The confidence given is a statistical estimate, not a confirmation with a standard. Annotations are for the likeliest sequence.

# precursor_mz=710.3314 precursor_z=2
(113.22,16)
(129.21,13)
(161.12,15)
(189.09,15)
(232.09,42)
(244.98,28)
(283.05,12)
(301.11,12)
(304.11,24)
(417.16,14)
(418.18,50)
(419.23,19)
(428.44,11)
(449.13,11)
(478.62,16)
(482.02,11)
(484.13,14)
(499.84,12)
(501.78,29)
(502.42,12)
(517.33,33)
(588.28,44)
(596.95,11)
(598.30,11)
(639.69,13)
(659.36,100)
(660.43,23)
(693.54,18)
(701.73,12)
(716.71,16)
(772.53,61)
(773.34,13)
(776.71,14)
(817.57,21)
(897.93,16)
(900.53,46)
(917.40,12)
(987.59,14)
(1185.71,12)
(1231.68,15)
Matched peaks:
y2 +GR	232.09
y4 +AD	418.18
y5 +V	517.33
y6 +A	588.28
y7 +A	659.36
y8 +I	772.53
y9 +Q	900.53
y10 +S	987.59
y12 +DE	1231.68
b2 +GM	189.09
b3 +D	304.11
a2	161.12
y4 13C	419.23
y7 13C	660.43
y8 13C	773.34
Best candidate: GMDESQIAAVADGR [firm, 99%]
PTMs: none | Monoisotopic mass: 1418.6460 Da | Error: +1.6 ppm | Explained intensity: 58% | Backbone bonds with an ion: 10 of 13 | Neutral mass: 1418.648 Da | Stretches of unproven order: G1-M2, A11-D12, G13-R14

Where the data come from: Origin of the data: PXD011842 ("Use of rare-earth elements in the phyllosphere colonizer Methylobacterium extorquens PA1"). Source organism: Methylorubrum extorquens PA1. Sample conditions: strain: PA1; material: bacterial cells. Proteins were proteolysed with trypsin. Tandem mass spectra were obtained on Orbitrap Fusion by means of HCD fragmentation. Fragment masses are of low resolution, good to about 0.5 m/z.